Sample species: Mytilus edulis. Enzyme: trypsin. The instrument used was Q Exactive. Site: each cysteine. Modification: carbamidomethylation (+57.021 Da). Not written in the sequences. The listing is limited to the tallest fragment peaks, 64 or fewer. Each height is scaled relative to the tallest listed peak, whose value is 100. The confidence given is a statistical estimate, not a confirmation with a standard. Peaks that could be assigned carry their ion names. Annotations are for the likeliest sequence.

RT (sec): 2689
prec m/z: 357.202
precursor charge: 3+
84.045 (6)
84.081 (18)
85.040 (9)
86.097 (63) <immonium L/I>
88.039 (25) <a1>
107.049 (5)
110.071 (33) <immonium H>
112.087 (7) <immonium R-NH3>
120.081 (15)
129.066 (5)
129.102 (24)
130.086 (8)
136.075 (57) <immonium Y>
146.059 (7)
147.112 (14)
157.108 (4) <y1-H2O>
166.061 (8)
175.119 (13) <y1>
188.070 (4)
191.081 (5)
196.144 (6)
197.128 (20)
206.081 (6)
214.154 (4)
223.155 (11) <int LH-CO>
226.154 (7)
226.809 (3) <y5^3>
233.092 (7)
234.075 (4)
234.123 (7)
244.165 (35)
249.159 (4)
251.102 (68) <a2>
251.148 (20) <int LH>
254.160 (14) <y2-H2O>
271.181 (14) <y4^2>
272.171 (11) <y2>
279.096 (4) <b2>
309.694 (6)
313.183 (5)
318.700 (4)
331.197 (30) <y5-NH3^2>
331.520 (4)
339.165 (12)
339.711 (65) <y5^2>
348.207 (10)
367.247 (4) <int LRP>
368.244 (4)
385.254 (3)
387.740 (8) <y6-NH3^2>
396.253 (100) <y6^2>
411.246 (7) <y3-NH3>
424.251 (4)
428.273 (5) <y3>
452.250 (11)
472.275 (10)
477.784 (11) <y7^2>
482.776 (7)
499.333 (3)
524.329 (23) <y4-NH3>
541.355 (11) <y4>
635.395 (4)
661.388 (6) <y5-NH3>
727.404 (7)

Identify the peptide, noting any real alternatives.
* DYLHLRPR, 99%